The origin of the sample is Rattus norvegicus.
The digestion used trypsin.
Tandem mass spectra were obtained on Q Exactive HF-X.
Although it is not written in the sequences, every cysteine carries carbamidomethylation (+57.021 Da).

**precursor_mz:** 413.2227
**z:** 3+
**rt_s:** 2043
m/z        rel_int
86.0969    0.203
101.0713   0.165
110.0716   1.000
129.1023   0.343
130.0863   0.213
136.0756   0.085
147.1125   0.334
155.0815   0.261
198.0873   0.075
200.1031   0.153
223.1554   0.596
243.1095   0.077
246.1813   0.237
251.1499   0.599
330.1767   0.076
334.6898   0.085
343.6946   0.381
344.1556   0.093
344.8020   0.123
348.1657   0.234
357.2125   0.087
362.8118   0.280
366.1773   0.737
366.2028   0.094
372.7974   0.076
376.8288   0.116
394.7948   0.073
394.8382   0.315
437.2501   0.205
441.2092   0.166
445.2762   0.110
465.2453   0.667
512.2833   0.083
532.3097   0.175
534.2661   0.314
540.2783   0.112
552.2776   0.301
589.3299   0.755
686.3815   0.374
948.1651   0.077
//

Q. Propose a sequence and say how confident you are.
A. HIDVSPGSAQVK, probability 99%

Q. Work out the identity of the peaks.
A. L/I immonium (86.0969), Q immonium (101.0713), H immonium (110.0716), y1-H2O (129.1023), y1-NH3 (130.0863), y1 (147.1125), int(PG) (155.0815), int(AQ) (200.1031), a2 (223.1554), y2 (246.1813), b2 (251.1499), y7-H2O 2+ (334.6898), y7 2+ (343.6946), int(GSAQ) (344.1556), b3-H2O (348.1657), y3-NH3 (357.2125), b3 (366.1773), a4 (437.2501), int(PGSAQ) (441.2092), y4 (445.2762), b4 (465.2453), y5 (532.3097), b5-H2O (534.2661), int(PGSAQV) (540.2783), b5 (552.2776), y6 (589.3299), y7 (686.3815)

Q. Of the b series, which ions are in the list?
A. b2, b3, b4 and b5.

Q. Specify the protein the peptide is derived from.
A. Hemoglobin subunit alpha-1/2 (Hba1, P01946), residues 46 to 57; the same sequence is also encoded elsewhere (other genes: 5).

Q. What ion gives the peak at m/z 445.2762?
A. For m/z 445.2762, the assignment is y4: the last 4 residues (AQVK), charge 1+.

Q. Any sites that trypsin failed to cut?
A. Zero.